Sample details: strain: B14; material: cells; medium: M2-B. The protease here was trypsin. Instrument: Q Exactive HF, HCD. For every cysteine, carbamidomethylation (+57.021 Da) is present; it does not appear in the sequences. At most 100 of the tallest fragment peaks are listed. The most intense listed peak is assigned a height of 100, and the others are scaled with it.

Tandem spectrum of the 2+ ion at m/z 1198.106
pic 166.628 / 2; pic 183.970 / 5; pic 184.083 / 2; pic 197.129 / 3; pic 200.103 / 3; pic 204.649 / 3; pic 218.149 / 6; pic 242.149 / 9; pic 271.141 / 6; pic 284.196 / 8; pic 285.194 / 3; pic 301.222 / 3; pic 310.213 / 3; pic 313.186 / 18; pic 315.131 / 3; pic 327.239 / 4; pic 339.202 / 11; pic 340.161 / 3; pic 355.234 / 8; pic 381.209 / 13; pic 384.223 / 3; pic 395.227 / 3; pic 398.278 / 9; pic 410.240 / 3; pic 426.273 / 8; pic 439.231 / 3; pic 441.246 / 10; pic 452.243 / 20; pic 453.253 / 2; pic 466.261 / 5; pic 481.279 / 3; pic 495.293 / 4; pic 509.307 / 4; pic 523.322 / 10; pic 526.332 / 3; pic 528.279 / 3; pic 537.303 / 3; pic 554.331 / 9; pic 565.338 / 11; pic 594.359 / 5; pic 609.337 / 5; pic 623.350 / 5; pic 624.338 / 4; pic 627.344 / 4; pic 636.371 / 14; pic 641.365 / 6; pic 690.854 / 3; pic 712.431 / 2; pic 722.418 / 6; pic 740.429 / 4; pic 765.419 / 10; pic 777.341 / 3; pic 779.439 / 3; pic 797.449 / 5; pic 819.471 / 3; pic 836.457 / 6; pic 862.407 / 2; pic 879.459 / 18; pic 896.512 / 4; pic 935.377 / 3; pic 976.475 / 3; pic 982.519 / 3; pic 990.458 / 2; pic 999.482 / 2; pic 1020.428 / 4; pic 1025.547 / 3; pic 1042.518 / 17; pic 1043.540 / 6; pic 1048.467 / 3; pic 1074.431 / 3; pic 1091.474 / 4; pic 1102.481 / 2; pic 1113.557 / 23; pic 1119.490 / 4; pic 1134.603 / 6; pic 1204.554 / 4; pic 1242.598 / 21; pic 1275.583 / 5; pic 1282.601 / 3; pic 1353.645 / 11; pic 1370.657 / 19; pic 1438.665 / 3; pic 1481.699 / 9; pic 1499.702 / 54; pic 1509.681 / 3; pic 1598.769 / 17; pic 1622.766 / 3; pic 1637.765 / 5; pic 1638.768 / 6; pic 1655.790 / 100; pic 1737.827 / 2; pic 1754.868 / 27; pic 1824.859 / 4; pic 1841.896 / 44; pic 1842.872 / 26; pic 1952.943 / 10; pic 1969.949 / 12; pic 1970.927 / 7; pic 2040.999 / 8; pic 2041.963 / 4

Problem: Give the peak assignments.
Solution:
  200.103 AQ internal
  218.149 y2
  242.149 GIA internal
  271.141 AAQ internal
  284.196 b3
  313.186 GIAA internal
  315.131 NEA internal
  327.239 a4
  355.234 b4
  381.209 y3
  384.223 IAAQ internal
  398.278 a5
  426.273 b5
  452.243 y4
  526.332 a6
  537.303 b6-17
  554.331 b6
  565.338 y5
  623.350 b7-18
  624.338 b7-17
  636.371 y6
  641.365 b7
  712.431 a8
  722.418 b8-18
  740.429 b8
  765.419 y7
  779.439 b9-18
  797.449 b9
  879.459 y8
  896.512 b10
  976.475 y18-18(2+)
  1042.518 y9
  1113.557 y10
  1242.598 y11
  1353.645 y12-17
  1370.657 y12
  1481.699 y13-18
  1499.702 y13
  1598.769 y14
  1637.765 y15-18
  1638.768 y15-17
  1655.790 y15
  1737.827 y16-17
  1754.868 y16
  1824.859 y17-17
  1841.896 y17
  1952.943 y18-17
  1969.949 y18
  2040.999 y19

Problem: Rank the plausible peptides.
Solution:
1. LGIAAQSVGVEQEAYNEALAYAK - 99%